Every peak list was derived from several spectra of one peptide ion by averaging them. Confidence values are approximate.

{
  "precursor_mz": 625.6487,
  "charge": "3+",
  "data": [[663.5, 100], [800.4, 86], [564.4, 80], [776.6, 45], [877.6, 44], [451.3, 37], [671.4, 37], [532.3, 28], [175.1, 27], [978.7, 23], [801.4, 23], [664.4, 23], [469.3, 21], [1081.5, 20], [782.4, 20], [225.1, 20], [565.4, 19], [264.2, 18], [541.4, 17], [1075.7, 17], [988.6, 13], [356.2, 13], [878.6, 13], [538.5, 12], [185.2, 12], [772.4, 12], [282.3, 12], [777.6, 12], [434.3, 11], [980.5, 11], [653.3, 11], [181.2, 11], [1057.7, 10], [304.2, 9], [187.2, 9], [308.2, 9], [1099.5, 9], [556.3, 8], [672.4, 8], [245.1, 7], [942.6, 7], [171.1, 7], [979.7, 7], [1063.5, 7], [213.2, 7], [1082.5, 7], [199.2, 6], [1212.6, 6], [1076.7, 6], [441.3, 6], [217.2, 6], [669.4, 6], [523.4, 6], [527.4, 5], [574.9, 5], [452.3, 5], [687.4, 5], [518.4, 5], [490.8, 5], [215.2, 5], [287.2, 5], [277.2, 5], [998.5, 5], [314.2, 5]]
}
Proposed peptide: HSMISDEPTTLVIFER (firm)
Modifications: none; Molecular formula: C82H131N21O27S; Calculated mass: 1873.9244 Da; Intensity explained: 81%; Residues the ladder does not order: H1-S2
Peak assignments:
- y1, 175.1
- b2, 225.1
- y2-NH3, 287.2
- y2, 304.2
- b3, 356.2
- y3-NH3, 434.3
- a4, 441.3
- y3, 451.3
- y3 isotope, 452.3
- b4, 469.3
- b9-H2O++, 490.8
- y9++, 538.5
- b10-H2O++, 541.4
- b5, 556.3
- y4, 564.4
- y4 isotope, 565.4
- b6-H2O, 653.3
- y5, 663.5
- y5 isotope, 664.4
- b6, 671.4
- b6 isotope, 672.4
- a7, 772.4
- y6, 776.6
- y6 isotope, 777.6
- b7-H2O, 782.4
- b7, 800.4
- b7 isotope, 801.4
- y7, 877.6
- y7 isotope, 878.6
- y8, 978.7
- y8 isotope, 979.7
- b9-H2O, 980.5
- b9, 998.5
- y9-H2O, 1057.7
- y9, 1075.7
- y9 isotope, 1076.7
- b10-H2O, 1081.5
- b10-H2O isotope, 1082.5
- b10, 1099.5
- b11, 1212.6

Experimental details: Taxonomy: Zea mays. The spectra were recorded with HCD fragmentation. Fragment tolerance: 0.5 m/z.